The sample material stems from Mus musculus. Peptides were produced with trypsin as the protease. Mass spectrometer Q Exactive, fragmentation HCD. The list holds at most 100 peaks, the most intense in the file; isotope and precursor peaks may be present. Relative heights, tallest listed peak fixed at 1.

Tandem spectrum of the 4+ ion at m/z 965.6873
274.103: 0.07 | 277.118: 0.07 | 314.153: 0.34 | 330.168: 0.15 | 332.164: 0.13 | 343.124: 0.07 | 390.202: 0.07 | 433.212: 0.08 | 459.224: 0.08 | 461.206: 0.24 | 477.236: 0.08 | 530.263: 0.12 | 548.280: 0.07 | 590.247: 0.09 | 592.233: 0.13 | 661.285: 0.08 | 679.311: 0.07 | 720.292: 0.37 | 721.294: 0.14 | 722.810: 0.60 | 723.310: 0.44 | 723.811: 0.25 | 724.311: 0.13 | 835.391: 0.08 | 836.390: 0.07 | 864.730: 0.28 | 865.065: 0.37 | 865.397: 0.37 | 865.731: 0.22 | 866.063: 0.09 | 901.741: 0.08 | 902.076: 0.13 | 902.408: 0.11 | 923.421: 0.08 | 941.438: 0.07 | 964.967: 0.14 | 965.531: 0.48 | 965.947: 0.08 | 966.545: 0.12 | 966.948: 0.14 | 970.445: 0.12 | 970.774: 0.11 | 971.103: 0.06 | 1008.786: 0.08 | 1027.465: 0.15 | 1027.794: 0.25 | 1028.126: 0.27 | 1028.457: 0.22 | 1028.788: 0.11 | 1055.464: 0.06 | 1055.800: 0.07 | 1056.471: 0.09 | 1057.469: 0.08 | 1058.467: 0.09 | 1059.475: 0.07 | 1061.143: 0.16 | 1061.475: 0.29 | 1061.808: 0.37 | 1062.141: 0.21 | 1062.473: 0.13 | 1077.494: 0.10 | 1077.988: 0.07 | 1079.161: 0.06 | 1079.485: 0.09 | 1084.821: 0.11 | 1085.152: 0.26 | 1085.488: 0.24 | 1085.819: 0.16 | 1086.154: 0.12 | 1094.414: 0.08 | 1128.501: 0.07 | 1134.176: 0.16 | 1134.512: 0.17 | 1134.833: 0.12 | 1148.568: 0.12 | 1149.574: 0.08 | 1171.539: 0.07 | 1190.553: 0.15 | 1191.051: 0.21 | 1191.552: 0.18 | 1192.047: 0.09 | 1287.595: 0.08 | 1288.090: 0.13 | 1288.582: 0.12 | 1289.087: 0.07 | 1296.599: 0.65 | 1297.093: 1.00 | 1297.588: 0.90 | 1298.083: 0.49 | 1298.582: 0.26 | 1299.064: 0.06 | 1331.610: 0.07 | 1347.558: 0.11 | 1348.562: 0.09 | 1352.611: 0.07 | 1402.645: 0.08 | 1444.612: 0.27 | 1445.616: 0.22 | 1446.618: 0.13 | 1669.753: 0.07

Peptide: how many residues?
It has 36 residues.

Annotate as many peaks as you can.
y4 at 592.233 | y5 +Q at 720.292 | y8 +QMD at 1094.414 | y11 +PGV at 1347.558 | y12 +P at 1444.612 | y12++ at 722.810 | y14 +PK at 1669.753 | y14++ at 835.391 | y22++ at 1190.553 | y24++ +PN[Deamidated] at 1296.599 | y24+++ at 864.730 | y29+++ at 1027.465 | y30+++ +T at 1061.143 | y31+++ +A at 1084.821 | b3 +MSL at 332.164 | b4 +E at 461.206 | b6 +FA at 679.311 | y24-H2O++ at 1287.595 | y26-NH3++ at 1402.645 | b3-H2O at 314.153 | a4 at 433.212 | TGD internal at 274.103 | EF internal at 277.118 | SLE internal at 330.168 | LEF internal at 390.202 | SLEF internal at 477.236 | y5 13C at 721.294 | y12++ 13C at 723.310 | y12++ 13C2 at 723.811 | y12++ 13C3 at 724.311 | y24+++ 13C at 865.065 | y24+++ 13C2 at 865.397 | y24+++ 13C3 at 865.731 | y29+++ 13C at 1027.794 | y29+++ 13C2 at 1028.126 | y29+++ 13C3 at 1028.457 | y30+++ 13C at 1061.475 | y30+++ 13C2 at 1061.808 | y30+++ 13C3 at 1062.141 | y31+++ 13C at 1085.152 | y31+++ 13C2 at 1085.488 | y31+++ 13C3 at 1085.819 | y22++ 13C at 1191.051 | y22++ 13C2 at 1191.552 | y22++ 13C3 at 1192.047 | y24-H2O++ 13C at 1288.090 | y24-H2O++ 13C2 at 1288.582 | y24-H2O++ 13C3 at 1289.087 | y24++ 13C at 1297.093 | y24++ 13C2 at 1297.588 | y24++ 13C3 at 1298.083 | y11 13C at 1348.562 | y12 13C at 1445.616 | y12 13C2 at 1446.618

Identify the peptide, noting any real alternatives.
MSLEFATGDSTQPN[Deamidated]GGLSHTGTPKPPGVQMDQPC[Carbamidomethyl]C[Carbamidomethyl]R
Chance of being right: 0.95
Other candidates: none found

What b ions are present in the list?
b3, b4 and b6.

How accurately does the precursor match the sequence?
Compared with the calculated m/z (965.6840), the error amounts to +3.4 ppm.